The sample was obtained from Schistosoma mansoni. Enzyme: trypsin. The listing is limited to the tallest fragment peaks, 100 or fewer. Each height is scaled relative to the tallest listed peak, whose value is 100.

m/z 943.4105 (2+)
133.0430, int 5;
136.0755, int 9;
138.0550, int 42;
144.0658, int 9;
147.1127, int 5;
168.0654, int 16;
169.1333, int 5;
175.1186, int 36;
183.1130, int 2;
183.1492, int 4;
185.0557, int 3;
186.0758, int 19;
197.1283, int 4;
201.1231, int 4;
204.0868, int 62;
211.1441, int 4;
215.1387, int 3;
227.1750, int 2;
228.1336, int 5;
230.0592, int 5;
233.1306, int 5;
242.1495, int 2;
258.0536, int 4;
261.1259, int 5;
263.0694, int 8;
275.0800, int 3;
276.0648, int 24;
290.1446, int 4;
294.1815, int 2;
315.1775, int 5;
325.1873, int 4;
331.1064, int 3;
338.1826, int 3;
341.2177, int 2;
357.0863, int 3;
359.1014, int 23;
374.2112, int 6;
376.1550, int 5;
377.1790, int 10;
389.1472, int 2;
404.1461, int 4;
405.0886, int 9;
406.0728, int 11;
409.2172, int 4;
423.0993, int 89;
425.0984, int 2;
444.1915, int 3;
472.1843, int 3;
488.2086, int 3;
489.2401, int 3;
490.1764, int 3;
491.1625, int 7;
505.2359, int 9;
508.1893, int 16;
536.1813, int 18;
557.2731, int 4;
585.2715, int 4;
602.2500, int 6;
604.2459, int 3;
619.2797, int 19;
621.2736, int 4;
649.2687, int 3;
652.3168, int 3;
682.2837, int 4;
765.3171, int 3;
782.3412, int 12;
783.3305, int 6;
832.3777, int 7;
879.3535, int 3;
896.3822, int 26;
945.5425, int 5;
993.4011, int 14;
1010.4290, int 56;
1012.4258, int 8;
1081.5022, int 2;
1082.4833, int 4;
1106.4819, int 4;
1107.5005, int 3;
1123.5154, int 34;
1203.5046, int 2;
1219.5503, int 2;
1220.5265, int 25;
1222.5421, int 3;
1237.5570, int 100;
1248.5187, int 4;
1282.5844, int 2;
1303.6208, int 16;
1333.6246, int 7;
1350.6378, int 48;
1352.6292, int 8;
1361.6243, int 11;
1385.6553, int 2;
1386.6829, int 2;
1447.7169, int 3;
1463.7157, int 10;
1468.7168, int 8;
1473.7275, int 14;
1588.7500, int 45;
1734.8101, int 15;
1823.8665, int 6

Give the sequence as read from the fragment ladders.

The precursor ion (m/z 943.4105, charge 2+) has a neutral mass of 1884.806 Da.

Beginning at water plus a proton (19.018), read the y ions from the C-terminus:
y1 175.1186: +156.1008 = R
y2 290.1446: +115.0260 = D
y3 377.1790: +87.0344 = S
y4 505.2359: +128.0569 = Q
y5 619.2797: +114.0438 = N
y6 782.3412: +163.0615 = Y
y7 896.3822: +114.0410 = N
y8 1010.4290: +114.0468 = N
y9 1123.5154: +113.0864 = L/I
y10 1237.5570: +114.0416 = N
y11 1350.6378: +113.0808 = L/I
y12 1463.7157: +113.0779 = L/I
How far from the last y ion to MH+? 422.10 = a gap of unknown composition

In the b series, reading runs from the N-terminus and begins at a proton (1.007):
b2 276.0648: +275.0575 = maybe C(+57.02) + D; order not shown
b3 423.0993: +147.0345 = M(+15.99)
b4 536.1813: +113.0820 = L/I
b5 649.2687: +113.0874 = L/I

Result: [275.0575]M[Oxidation]LLNLNNYNQSDR, incomplete where a mass is shown. Read L as L or I.

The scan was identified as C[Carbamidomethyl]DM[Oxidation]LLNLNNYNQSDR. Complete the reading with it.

275.0575 = C[Carbamidomethyl]D (calculated 275.058)
The peptide's calculated mass is 1884.809 Da.

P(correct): 99%
Fragment matches: 133.0430 = a1; 136.0755 = imm(Y); 175.1186 = y1; 227.1750 = internal LL; 228.1336 = internal LN; 233.1306 = internal M[Oxidation]L-CO; 258.0536 = b2-H2O; 261.1259 = internal M[Oxidation]L; 263.0694 = internal DM[Oxidation]; 276.0648 = b2; 290.1446 = y2; 341.2177 = internal LLN; 359.1014 = b3-CH4SO; 374.2112 = internal M[Oxidation]LL; 376.1550 = internal DM[Oxidation]L; 377.1790 = y3; 405.0886 = b3-H2O; 423.0993 = b3; 472.1843 = b4-CH4SO; 488.2086 = y4-NH3; 489.2401 = internal DM[Oxidation]LL; 505.2359 = y4; 508.1893 = a4; 536.1813 = b4; 585.2715 = b5-CH4SO; 602.2500 = y5-NH3; 619.2797 = y5; 621.2736 = a5; 649.2687 = b5; 765.3171 = y6-NH3; 782.3412 = y6; 879.3535 = y7-NH3; 896.3822 = y7; 993.4011 = y8-NH3; 1010.4290 = y8; 1106.4819 = y9-NH3; 1123.5154 = y9; 1219.5503 = y10-H2O; 1220.5265 = y10-NH3; 1237.5570 = y10; 1333.6246 = y11-NH3; 1350.6378 = y11; 1463.7157 = y12